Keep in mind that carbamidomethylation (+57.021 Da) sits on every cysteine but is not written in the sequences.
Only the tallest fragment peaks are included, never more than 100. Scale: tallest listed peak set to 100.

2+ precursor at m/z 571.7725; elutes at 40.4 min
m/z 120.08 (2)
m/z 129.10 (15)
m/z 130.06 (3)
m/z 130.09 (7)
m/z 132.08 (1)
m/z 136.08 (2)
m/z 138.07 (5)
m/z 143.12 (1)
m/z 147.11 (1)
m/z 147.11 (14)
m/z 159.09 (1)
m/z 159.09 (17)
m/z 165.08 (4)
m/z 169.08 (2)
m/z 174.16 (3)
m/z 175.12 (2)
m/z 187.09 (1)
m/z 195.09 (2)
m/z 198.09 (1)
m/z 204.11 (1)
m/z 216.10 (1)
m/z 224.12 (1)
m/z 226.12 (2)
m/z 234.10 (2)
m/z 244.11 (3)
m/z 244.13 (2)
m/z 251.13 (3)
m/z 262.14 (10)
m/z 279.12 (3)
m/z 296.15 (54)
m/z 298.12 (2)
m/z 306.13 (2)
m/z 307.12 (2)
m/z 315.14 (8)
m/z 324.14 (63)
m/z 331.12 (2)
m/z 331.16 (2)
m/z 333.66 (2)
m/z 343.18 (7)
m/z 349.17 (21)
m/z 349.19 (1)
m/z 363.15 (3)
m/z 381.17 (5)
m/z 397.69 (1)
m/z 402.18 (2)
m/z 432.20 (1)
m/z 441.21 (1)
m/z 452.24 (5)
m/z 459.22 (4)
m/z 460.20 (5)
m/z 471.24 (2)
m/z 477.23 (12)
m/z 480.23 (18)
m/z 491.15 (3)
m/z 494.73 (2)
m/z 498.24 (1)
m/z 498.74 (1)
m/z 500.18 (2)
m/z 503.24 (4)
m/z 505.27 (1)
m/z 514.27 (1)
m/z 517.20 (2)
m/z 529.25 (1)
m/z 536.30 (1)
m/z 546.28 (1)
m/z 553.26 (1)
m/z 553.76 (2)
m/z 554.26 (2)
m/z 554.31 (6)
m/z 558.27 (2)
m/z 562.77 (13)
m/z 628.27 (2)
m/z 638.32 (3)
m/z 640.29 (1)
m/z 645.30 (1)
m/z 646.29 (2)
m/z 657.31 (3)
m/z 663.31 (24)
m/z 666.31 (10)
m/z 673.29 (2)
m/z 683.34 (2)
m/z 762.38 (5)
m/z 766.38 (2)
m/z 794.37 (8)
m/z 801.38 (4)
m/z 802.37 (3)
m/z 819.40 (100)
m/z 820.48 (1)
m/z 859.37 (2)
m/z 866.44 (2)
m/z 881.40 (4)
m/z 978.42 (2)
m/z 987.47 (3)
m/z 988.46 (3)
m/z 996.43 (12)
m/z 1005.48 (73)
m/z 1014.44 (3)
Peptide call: HWGVWQSDK
Certainty: 99%
Chemical formula: C53H71N15O14 | Error: -0.0 ppm | Matched intensity: 86% | Bonds covered: 8 of 8 | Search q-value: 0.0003 | Precursor neutral mass: 1141.530 Da
Peaks accounted for: 129.10 is y1-18, 130.09 is y1-17, 147.11 is y1, 159.09 is immonium W, 198.09 is int. QS-18, 216.10 is int. QS, 244.11 is int. WG, 244.13 is y2-18, 262.14 is y2, 296.15 is a2, 306.13 is b2-18, 315.14 is int. WQ, 324.14 is b2, 331.12 is int. QSD, 331.16 is y3-18, 333.66 is b5^2, 343.18 is int. WGV, 349.17 is y3, 363.15 is b3-18, 381.17 is b3, 397.69 is b6^2, 402.18 is int. WQS, 432.20 is b7-18^2, 441.21 is b7^2, 452.24 is a4, 459.22 is y4-18, 460.20 is y4-17, 471.24 is int. GVWQ, 477.23 is y4, 480.23 is b4, 494.73 is y8-17^2, 503.24 is y8^2, 517.20 is int. WQSD, 529.25 is int. WGVW, 562.77 is prec-18^2, 638.32 is a5, 645.30 is y5-18, 646.29 is y5-17, 663.31 is y5, 666.31 is b5, 762.38 is y6, 766.38 is a6, 794.37 is b6, 801.38 is y7-18, 802.37 is y7-17, 819.40 is y7, 881.40 is b7, 978.42 is b8-18, 987.47 is y8-18, 988.46 is y8-17, 996.43 is b8, 1005.48 is y8

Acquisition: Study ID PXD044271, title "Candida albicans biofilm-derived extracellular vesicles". The sample was taken from Candida albicans. The protein sample was treated with trypsin for digestion. Analysis was carried out on Q Exactive HF.